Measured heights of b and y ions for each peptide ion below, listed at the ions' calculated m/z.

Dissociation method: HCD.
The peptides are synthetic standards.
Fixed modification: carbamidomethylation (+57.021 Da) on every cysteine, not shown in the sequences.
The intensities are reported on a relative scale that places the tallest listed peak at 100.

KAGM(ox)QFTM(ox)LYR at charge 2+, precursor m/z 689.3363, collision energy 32
175.119 : 100 = y1
200.139 : 21 = b2
338.182 : 16 = y2
451.266 : 11 = y3
598.302 : 65 = y4
699.349 : 59 = y5
846.418 : 45 = y6
927.406 : 13 = b8
974.476 : 52 = y7
1040.490 : 16 = b9
1178.533 : 35 = y9

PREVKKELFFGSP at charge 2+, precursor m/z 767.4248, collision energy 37
116.071 : 100 = y1
203.103 : 41 = y2
254.161 : 42 = b2
383.204 : 20 = b3
434.256 : 42 = b7²⁺
482.272 : 38 = b4
490.798 : 36 = b8²⁺
564.332 : 61 = b9²⁺
610.367 : 38 = b5
738.462 : 27 = b6
867.505 : 25 = b7
980.589 : 21 = b8
1127.657 : 25 = b9

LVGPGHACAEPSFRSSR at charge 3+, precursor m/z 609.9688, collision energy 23
213.160 : 16 = b2
270.181 : 4 = b3
418.722 : 45 = y7²⁺
483.244 : 1 = y8²⁺
561.314 : 5 = b6
598.777 : 8 = y10²⁺
634.296 : 21 = y11²⁺
702.826 : 8 = y12²⁺
731.336 : 6 = y13²⁺
779.863 : 15 = y14²⁺
808.373 : 100 = y15²⁺
857.908 : 5 = y16²⁺
992.462 : 13 = b10

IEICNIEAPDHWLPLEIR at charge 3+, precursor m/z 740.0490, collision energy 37
175.119 : 26 = y1
243.134 : 100 = b2
288.203 : 48 = y2
356.218 : 5 = b3
417.246 : 5 = y3
532.306 : 17 = y8²⁺
589.819 : 4 = y9²⁺
627.382 : 93 = y5
630.292 : 4 = b5
638.346 : 19 = y10²⁺
673.864 : 22 = y11²⁺
738.386 : 11 = y12²⁺
740.466 : 59 = y6
926.546 : 40 = y7
931.965 : 3 = y15²⁺
988.507 : 9 = y16²⁺
1063.605 : 39 = y8
1178.632 : 9 = y9
1275.684 : 46 = y10
1346.722 : 18 = y11
1475.764 : 16 = y12

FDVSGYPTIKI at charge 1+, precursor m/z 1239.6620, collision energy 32
260.197 : 26 = y2
263.103 : 7 = b2
362.171 : 9 = b3
373.281 : 10 = y3
474.329 : 4 = y4
506.225 : 9 = b5
571.381 : 100 = y5
669.288 : 24 = b6
734.445 : 8 = y6
766.341 : 2 = b7
791.466 : 8 = y7
867.388 : 4 = b8
878.498 : 7 = y8
977.567 : 16 = y9
980.472 : 5 = b9

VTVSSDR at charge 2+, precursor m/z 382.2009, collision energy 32
175.119 : 50 = y1
201.123 : 33 = b2
282.143 : 3 = y5²⁺
377.178 : 14 = y3
464.210 : 92 = y4
563.278 : 100 = y5
664.326 : 58 = y6

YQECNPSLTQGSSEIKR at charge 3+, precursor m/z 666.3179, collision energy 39
175.119 : 53 = y1
292.129 : 42 = b2
303.214 : 12 = y2
360.206 : 3 = y6²⁺
388.717 : 4 = y7²⁺
416.298 : 18 = y3
421.172 : 12 = b3
452.746 : 2 = y8²⁺
503.270 : 4 = y9²⁺
545.341 : 8 = y4
559.812 : 3 = y10²⁺
581.202 : 5 = b4
632.373 : 19 = y5
651.854 : 15 = y12²⁺
695.245 : 17 = b5
708.876 : 2 = y13²⁺
719.405 : 21 = y6
776.426 : 100 = y7
879.330 : 4 = b7
904.485 : 53 = y8
1005.532 : 70 = y9
1118.616 : 18 = y10
1205.648 : 14 = y11
1302.701 : 27 = y12
1416.744 : 2 = y13
1694.733 : 2 = b15

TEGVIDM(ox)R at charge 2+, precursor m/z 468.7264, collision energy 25
175.119 : 1 = y1
231.098 : 59 = b2
275.636 : 2 = y4²⁺
288.119 : 21 = b3
322.154 : 17 = y2
325.171 : 1 = y5²⁺
353.681 : 1 = y6²⁺
387.187 : 12 = b4
418.203 : 2 = y7²⁺
437.181 : 15 = y3
500.271 : 1 = b5
550.265 : 44 = y4
615.298 : 1 = b6
649.334 : 7 = y5
706.355 : 100 = y6
835.398 : 4 = y7

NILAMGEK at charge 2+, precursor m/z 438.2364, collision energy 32
147.113 : 13 = y1
228.134 : 23 = b2
276.155 : 7 = y2
324.673 : 1 = y6²⁺
333.177 : 35 = y3
341.218 : 5 = b3
464.217 : 40 = y4
535.254 : 51 = y5
543.296 : 1 = b5
648.339 : 100 = y6
761.423 : 3 = y7

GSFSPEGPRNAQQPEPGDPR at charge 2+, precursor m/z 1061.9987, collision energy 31
175.119 : 5 = y1
272.172 : 100 = y2
379.161 : 1 = b4
541.273 : 3 = y5
759.874 : 2 = y14²⁺
767.368 : 1 = y7
895.427 : 1 = y8
915.432 : 1 = b9
916.438 : 1 = y17²⁺
1029.475 : 1 = b10
1094.522 : 1 = y10
1208.565 : 1 = y11
1228.571 : 1 = b12
1356.629 : 1 = b13
1582.724 : 4 = b15
1851.826 : 29 = b18

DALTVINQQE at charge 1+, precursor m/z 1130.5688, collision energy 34
148.060 : 15 = y1
187.071 : 22 = b2
276.119 : 46 = y2
300.155 : 60 = b3
401.203 : 100 = b4
404.178 : 18 = y3
500.271 : 55 = b5
518.221 : 18 = y4
613.356 : 15 = b6
631.305 : 7 = y5
727.398 : 4 = b7
730.373 : 1 = y6
855.457 : 10 = b8
983.516 : 1 = b9

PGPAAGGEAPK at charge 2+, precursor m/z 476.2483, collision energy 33
147.113 : 6 = y1
155.081 : 31 = b2
244.166 : 36 = y2
252.134 : 7 = b3
315.203 : 11 = y3
323.171 : 12 = b4
350.685 : 1 = y8²⁺
394.208 : 10 = b5
399.211 : 100 = y9²⁺
427.722 : 13 = y10²⁺
444.245 : 1 = y4
451.230 : 1 = b6
501.267 : 5 = y5
508.251 : 1 = b7
558.288 : 35 = y6
629.325 : 48 = y7
637.294 : 5 = b8
700.362 : 34 = y8
708.331 : 8 = b9
797.415 : 26 = y9
854.437 : 50 = y10